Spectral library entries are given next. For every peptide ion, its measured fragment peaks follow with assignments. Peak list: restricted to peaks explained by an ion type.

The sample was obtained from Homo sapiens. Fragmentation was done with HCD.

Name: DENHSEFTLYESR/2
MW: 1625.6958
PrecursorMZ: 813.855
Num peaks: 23
110.071 14 immonium H
175.119 8 y1
252.110 5 int. NH
262.151 22 y2
391.195 7 y3
468.185 18 a4
496.181 22 b4
536.247 6 y4-H2O
537.235 7 b9(2+)
554.258 100 y4
583.208 6 b5
625.800 12 y10-H2O(2+)
634.797 24 y10(2+)
667.342 38 y5
683.303 6 y11-NH3(2+)
691.820 6 y11(2+)
747.837 6 y12-NH3(2+)
768.392 14 y6
804.850 26 prec-H2O(2+)
805.347 41 prec-NH3(2+)
915.457 25 y7
1044.502 18 y8
1131.527 59 y9
Assignment confidence: confident

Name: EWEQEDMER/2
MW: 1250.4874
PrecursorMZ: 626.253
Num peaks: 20
159.093 7 immonium W
175.120 71 y1
240.099 37 int. EQ-H2O
258.110 9 int. EQ
286.154 9 y2-H2O
288.137 28 a2
298.120 70 b2-H2O
304.163 35 y2
395.168 10 y6-H2O(2+)
427.166 11 b3-H2O
435.202 100 y3
532.224 9 y4-H2O
550.231 96 y4
661.266 14 y5-H2O
679.278 86 y5
790.311 44 y6-NH3
807.329 56 y6
918.366 35 y7-H2O
919.353 10 y7-NH3
936.377 81 y7
Assignment confidence: confident

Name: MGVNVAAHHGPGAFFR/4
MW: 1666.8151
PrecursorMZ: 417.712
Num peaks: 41
104.053 100 immonium M
110.072 61 immonium H
120.081 51 immonium F
127.087 14 int. GP-CO
129.066 8 int. GA
129.103 93 int. GV-CO
155.082 14 int. GP
157.098 31 int. GV
175.119 30 y1
186.124 27 int. VN-CO
189.070 14 b2
195.088 9 int. HG
209.104 21 int. AH
212.103 5 int. GPG
214.119 19 int. VN
271.140 29 int. GVN
275.126 9 int. HH
280.141 12 int. AAH
288.138 12 b3
322.187 29 y2
346.163 5 int. AHH
347.688 5 y6(2+)
370.210 10 int. GVNV
385.155 4 b4-NH3
402.181 29 b4
444.727 42 y8(2+)
469.256 26 y3
473.255 5 a5
487.735 5 b10(2+)
501.250 17 b5
513.257 18 y9(2+)
540.293 13 y4
548.776 39 y10(2+)
584.295 94 y11(2+)
597.315 42 y5
633.829 31 y12(2+)
682.337 13 y13-NH3(2+)
690.850 72 y13(2+)
694.368 33 y6
751.390 85 y7
888.449 60 y8
Assignment confidence: confident

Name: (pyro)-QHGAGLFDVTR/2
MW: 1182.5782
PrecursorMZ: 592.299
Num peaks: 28
86.097 73 immonium L/I
110.072 17 immonium H
120.081 22 immonium F
143.118 25 int. GL-CO
171.113 14 int. GL
175.119 28 y1
201.124 9 int. VT
221.104 65 a2
231.087 5 b2-H2O
249.099 100 b2
259.141 5 y2-NH3
263.103 8 int. FD
276.168 9 y2
306.120 69 b3
349.163 27 a4
375.235 30 y3
377.157 29 b4
434.179 49 b5
490.261 18 y4
519.268 13 a6
536.781 5 y10(2+)
547.263 13 b6
583.291 26 prec-H2O(2+)
637.331 45 y5
750.419 18 y6
807.437 71 y7
878.472 25 y8
935.496 85 y9
Assignment confidence: confident

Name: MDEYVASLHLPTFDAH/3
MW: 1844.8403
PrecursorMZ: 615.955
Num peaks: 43
110.072 48 immonium H
120.081 13 immonium F
136.076 19 immonium Y
156.077 67 y1
209.103 9 y2-H2O
217.081 6 int. DE-CO
219.080 29 a2
223.155 8 int. LH-CO
227.114 41 y2
235.144 9 int. YV-CO
245.077 29 int. DE
247.075 66 b2
251.150 20 int. LH
263.139 7 int. YV
265.118 10 int. EY-CO
293.113 10 int. EY
338.182 11 int. SLH
342.140 9 y3
376.117 38 b3
408.140 24 int. DEY
409.218 13 int. ASLH
451.266 6 int. SLHL
461.203 14 int. PTFD
469.228 8 y8(2+)
489.208 9 y4
507.208 7 int. DEYV
511.185 5 a4
532.239 15 int. PTFDA
539.180 8 b4
569.288 8 y10(2+)
590.251 7 y5
604.806 20 y11(2+)
654.341 16 y12(2+)
669.298 13 y6-H2O
687.309 100 y6
735.873 12 y13(2+)
782.382 11 y7-H2O
791.388 5 y14-H2O(2+)
800.393 41 y7
857.905 11 y15(2+)
937.451 24 y8
1137.567 9 y10
1208.605 12 y11
Assignment confidence: confident

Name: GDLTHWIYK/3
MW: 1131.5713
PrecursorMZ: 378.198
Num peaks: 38
110.071 37 immonium H
129.102 52 y1-H2O
130.086 41 y1-NH3
136.076 45 immonium Y
145.061 45 a2
147.113 59 y1
159.092 16 immonium W
173.056 47 b2
187.144 20 int. LT-CO
201.123 56 int. DL-CO
211.119 8 int. TH-CO
215.139 10 int. LT
221.103 7 int. TH-H2O
229.118 7 int. DL
239.114 59 int. TH
272.175 14 int. WI-CO
292.166 14 y2-H2O
296.151 11 int. HW-CO
296.660 5 y4-NH3(2+)
300.170 16 int. WI
310.176 83 y2
324.145 30 int. HW
334.187 9 int. LTH-H2O
352.198 17 int. LTH
373.702 87 y5(2+)
415.222 8 y6-H2O(2+)
423.259 24 y3
424.225 100 y6(2+)
437.230 18 int. HWI
471.763 6 y7-H2O(2+)
480.768 27 y7(2+)
529.276 12 y8-H2O(2+)
529.778 13 y8-H2O(2+) M+1
538.277 45 y8(2+)
600.292 9 int. HWIY
609.339 81 y4
746.397 40 y5
847.444 22 y6
Assignment confidence: confident